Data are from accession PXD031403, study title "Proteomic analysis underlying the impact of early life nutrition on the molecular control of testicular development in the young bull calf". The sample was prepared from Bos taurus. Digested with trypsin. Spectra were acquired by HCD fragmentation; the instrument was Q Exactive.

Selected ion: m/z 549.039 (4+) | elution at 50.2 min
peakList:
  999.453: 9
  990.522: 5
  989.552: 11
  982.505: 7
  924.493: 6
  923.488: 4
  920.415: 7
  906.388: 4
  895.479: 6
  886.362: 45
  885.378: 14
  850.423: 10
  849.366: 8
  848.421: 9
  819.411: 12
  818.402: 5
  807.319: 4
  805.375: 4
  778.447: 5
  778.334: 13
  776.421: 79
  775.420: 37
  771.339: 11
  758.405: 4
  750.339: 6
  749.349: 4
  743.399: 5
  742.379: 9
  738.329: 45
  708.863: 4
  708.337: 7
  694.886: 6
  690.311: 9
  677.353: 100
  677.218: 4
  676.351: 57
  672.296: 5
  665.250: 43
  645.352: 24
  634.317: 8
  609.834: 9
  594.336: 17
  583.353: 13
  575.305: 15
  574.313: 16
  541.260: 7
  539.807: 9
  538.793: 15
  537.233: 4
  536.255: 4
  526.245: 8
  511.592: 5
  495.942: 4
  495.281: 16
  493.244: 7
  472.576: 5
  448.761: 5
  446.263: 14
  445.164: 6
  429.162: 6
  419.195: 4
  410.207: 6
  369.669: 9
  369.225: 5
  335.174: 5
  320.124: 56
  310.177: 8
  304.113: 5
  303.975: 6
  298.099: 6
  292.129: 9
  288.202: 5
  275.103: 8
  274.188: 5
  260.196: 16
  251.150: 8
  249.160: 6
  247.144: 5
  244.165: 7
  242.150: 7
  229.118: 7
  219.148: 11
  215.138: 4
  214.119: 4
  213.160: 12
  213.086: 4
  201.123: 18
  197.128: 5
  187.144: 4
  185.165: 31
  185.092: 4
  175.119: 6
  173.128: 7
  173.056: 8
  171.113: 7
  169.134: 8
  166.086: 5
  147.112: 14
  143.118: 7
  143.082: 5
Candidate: TSDIFGSPVAAASPTAHPNKPK
Match confidence: very likely, 90%
Modifications: none
Cleavages seen: 11 of 21
Protein: Jupiter microtubule associated homolog 2 (JPT2, A0AAA9SSJ4)
Organism: Bos taurus
Neutral mass: 2192.127 Da
Fragment annotation:
* 645.352 = y13^2
* 574.313 = y11^2
* 495.281 = y9^2
* 538.793 = y10^2
* 147.112 = y1
* 583.353 = y5
* 989.552 = y9
* 609.834 = y12^2
* 690.311 = b7-18
* 244.165 = y2
* 694.886 = y14^2
* 304.113 = b3
* 805.375 = b8
* 495.942 = y15^3
Further peaks fit a co-eluting peptide: DGFVTEGELK, 2+, precursor 547.77. Ions: b2 173.056, y2 260.196, b3 320.124, b4 419.195, y4 446.263, y5 575.305, y6 676.351, y7 775.420